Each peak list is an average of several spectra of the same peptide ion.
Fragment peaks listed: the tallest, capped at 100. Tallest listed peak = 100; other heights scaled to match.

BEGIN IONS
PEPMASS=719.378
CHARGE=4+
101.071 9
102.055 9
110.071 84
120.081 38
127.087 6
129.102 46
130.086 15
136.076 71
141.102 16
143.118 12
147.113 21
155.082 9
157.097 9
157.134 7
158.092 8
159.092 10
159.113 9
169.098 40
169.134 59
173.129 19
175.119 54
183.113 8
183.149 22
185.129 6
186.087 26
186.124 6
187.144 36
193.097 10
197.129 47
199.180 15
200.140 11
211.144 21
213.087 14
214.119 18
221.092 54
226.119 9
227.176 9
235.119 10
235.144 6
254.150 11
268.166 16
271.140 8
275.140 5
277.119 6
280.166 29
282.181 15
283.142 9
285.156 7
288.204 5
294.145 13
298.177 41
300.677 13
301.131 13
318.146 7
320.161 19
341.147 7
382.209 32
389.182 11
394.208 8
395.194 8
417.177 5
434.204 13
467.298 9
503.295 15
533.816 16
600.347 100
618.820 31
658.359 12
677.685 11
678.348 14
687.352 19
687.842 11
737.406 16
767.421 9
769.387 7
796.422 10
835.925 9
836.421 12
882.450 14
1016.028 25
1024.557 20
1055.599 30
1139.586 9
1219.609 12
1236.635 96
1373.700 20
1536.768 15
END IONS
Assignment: YGVNPVTLPAVNIYHPDSSIHPGGLTR
Reliability: almost certain
Modifications: none | Intensity explained: 73% | Protein: Catecholate siderophore receptor Fiu (fiu, P75780) | Residues the ladder does not order: Y1-G2, P5-L8, P9-V11, N12-I13, S18-I20, G23-T26
Assignments:
  110.07 imm H
  127.09 int(PG-CO)
  129.10 int(GV-CO)
  136.08 imm Y
  141.10 int(PA-CO)
  155.08 int(PG)
  157.10 int(GV)
  158.09 y1-NH3
  169.10 int(PA)
  169.13 int(PV-CO)
  175.12 y1
  183.15 int(LP-CO)
  186.12 y3-H2O++
  193.10 a2
  197.13 int(PV)
  211.14 int(LP)
  213.09 int(PD)
  214.12 int(VN)
  221.09 b2
  235.12 int(HP)
  268.17 int(PAV)
  271.14 int(GVN)
  280.17 int(PVT-H2O)
  282.18 int(LPA)
  285.16 int(AVN)
  298.18 int(PVT)
  300.68 y6++
  301.13 int(YH)
  320.16 b3
  382.21 int(PAVN)
  417.18 b4-NH3
  434.20 b4
  503.30 y5
  600.35 y6
  618.82 y12++
  658.36 int(PAVNIY)
  677.69 y19+++
  678.35 y13-H2O++
  687.35 y13++
  687.84 y13++ 13C
  737.41 y7
  882.45 y16++
  1016.03 y19++
  1024.56 y10
  1139.59 y11
  1219.61 y12-NH3
  1236.64 y12
  1373.70 y13
  1536.77 y14

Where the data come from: Source organism: Escherichia coli. Fragmentation | HCD.